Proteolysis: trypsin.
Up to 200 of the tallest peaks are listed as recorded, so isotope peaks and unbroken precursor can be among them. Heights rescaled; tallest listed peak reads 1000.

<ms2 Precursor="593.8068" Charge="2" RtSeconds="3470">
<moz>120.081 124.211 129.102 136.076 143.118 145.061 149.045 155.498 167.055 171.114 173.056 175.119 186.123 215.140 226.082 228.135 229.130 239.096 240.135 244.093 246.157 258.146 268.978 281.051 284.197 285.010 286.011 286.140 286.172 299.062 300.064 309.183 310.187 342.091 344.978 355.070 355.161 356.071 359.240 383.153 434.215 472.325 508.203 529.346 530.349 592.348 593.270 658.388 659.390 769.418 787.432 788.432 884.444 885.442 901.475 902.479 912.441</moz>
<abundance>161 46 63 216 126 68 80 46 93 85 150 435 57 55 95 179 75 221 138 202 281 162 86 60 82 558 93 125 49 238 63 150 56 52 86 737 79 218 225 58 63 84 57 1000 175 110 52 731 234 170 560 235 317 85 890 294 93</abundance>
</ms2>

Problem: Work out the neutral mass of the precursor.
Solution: Computed: 1185.599 Da. Method: (m/z − 1.00728) × 2.

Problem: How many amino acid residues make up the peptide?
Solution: 11 residues long.

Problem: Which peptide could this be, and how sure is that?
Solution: DGLNEEGLLAR
Confidence: 99%

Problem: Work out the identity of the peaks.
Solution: internal-GL-CO = 143.118, a2+ = 145.061, internal-GL = 171.114, b2+ = 173.056, y1+ = 175.119, internal-NE-H2O = 226.082, internal-LN = 228.135, y2-NH3+ = 229.130, internal-NE = 244.093, y2+ = 246.157, a3+ = 258.146, internal-GLL = 284.197, b3+ = 286.140, y3+ = 359.240, b4-NH3+ = 383.153, y4+ = 472.325, y5+ = 529.346, y5+ isotope = 530.349, y6+ = 658.388, y6+ isotope = 659.390, y7-H2O+ = 769.418, y7+ = 787.432, y7+ isotope = 788.432, y8-NH3+ = 884.444, y8-NH3+ isotope = 885.442, y8+ = 901.475, y8+ isotope = 902.479

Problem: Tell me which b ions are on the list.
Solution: b2 and b3.

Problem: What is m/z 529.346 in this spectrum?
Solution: m/z: 529.346 | Ion: y5+ | Description: the last 5 residues (GLLAR), charge 1+

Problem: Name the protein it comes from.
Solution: EF-hand domain-containing protein (PTSG_00602, F2TWY3, Salpingoeca rosetta), residues 374 to 384.

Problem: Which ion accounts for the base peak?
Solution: The peak at m/z 529.346 is assigned to y5+, which represents the last 5 residues (GLLAR), charge 1+.